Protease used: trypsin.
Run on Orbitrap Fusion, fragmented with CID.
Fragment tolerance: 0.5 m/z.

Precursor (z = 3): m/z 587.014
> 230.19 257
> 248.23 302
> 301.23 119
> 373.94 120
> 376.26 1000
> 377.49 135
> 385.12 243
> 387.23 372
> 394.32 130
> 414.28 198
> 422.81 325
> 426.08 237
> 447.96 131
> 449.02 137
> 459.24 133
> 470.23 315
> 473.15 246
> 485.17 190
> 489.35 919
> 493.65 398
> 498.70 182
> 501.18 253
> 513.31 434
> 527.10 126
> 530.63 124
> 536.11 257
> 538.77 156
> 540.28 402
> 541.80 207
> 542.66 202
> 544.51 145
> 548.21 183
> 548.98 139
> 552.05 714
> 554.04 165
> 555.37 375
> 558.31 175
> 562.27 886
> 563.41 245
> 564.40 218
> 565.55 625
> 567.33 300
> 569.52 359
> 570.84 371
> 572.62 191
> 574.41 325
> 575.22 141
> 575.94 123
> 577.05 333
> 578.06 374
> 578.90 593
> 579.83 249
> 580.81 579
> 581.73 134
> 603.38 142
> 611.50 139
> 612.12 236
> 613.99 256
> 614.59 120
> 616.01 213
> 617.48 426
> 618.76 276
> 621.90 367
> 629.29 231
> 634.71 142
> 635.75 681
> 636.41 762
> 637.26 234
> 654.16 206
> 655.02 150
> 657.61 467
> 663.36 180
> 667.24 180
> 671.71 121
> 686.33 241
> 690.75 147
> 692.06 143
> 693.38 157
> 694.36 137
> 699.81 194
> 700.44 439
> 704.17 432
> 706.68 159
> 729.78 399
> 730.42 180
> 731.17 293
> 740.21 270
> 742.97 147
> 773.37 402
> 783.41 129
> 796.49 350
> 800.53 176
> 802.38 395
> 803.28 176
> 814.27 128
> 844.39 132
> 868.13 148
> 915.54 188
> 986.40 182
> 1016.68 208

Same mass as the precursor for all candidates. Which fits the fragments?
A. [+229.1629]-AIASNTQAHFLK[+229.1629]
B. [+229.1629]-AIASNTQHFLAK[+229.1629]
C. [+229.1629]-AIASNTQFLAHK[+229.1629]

The answer is [+229.1629]-AIASNTQAHFLK[+229.1629], option A.

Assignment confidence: 99%
Peak labels: {"301.23": "b1", "376.26": "y1", "394.32": "b6++", "414.28": "b2", "489.35": "y2", "493.65": "b8++", "562.27": "b9++", "635.75": "b10++", "636.41": "y3", "637.26": "y3 isotope", "686.33": "b5", "729.78": "y11++", "773.37": "y4", "844.39": "y5", "915.54": "b7", "986.40": "b8"}